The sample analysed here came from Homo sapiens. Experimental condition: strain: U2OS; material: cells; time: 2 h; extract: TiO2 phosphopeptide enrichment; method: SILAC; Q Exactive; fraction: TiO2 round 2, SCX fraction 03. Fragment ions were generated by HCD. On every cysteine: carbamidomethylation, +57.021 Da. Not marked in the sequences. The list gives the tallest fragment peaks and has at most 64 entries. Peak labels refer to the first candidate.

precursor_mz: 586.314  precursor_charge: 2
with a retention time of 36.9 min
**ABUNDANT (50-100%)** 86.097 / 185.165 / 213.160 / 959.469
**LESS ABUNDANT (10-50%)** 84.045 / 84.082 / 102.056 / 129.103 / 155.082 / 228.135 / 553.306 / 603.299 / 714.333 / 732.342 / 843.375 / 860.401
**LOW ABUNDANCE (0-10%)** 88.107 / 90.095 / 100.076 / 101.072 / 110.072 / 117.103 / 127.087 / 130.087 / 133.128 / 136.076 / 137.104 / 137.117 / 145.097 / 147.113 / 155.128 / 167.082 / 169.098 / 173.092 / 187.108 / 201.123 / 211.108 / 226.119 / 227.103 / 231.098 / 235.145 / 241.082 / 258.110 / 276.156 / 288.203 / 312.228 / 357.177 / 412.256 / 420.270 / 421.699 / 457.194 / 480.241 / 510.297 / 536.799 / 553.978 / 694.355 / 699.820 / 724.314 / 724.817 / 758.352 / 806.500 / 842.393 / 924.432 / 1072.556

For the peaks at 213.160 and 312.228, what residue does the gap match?
Here the gap is 99.068, a match for valine (V) with its residue mass of 99.068.

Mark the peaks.
y1 +K = 147.113, y2 +E = 276.156, y5 +PTE = 603.299, y6 +Q[Deamidated] = 732.342, y7 +Q = 860.401, y8 +V = 959.469, y8(2+) = 480.241, y9 +I = 1072.556, b2 +VI = 213.160, b3 +V = 312.228, y1-H2O = 129.103, y1-NH3 = 130.087, y6-H2O = 714.333, y7-H2O = 842.393, y7-NH3 = 843.375, y7-H2O(2+) = 421.699, a2 = 185.165, internal-Q[Deamidated]P = 227.103, internal-VQ = 228.135, internal-TE = 231.098, internal-QQ[Deamidated] = 258.110, internal-VQQ[Deamidated] = 357.177, internal-Q[Deamidated]PTE = 457.194, imm. E-H2O = 84.045, imm. K-NH3 = 84.082, imm. L/I = 86.097, imm. Q = 101.072, imm. E = 102.056

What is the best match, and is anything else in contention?
* VIVQQ[Deamidated]PTEEK, very high

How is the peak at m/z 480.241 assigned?
The m/z 480.241 peak is y8(2+), meaning the last 8 residues (VQQPTEEK), charge 2+.

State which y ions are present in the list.
y1, y2, y5, y6, y7, y8 and y9.